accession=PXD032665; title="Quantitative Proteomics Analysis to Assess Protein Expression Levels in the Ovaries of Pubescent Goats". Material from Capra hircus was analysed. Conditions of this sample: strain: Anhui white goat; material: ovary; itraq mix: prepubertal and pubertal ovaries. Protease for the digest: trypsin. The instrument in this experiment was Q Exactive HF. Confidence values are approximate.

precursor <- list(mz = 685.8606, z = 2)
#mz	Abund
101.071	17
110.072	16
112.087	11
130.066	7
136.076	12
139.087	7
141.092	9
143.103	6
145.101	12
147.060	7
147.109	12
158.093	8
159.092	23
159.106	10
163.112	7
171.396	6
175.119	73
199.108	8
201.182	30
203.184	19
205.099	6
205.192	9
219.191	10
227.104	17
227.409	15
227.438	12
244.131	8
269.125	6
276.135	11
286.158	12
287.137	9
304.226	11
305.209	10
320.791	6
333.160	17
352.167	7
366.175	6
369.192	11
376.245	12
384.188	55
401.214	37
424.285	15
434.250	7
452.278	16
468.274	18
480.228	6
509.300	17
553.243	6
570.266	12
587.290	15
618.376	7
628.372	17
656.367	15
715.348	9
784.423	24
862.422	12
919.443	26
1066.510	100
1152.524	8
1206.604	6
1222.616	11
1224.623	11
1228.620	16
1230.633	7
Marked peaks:
ion	m/z
y1	175.119
y3	401.214
y4	587.290
y5	715.348
y6	862.422
y7	919.443
b1	452.278
b2	509.300
b3	656.367
b4	784.423
y1-17	158.093
y2-17	287.137
y3-17	384.188
y4-17	570.266
a1	424.285
a3	628.372
Q immonium	101.071
R-17 immonium	112.087
W immonium	159.092
whole tag	305.209
Proposed sequence: (+304.21)-FGFQWPER (prob. 0.99)
PTMs: an iTRAQ 8-plex tag on the N-terminus; Chemical formula: C59[13C]7H91N16[15N]O15; Calculated monoisotopic mass: 1369.7086 Da; Precursor error: -1.4 ppm; Explained intensity: 43%; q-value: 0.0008; Stretches of unproven order: P6-E7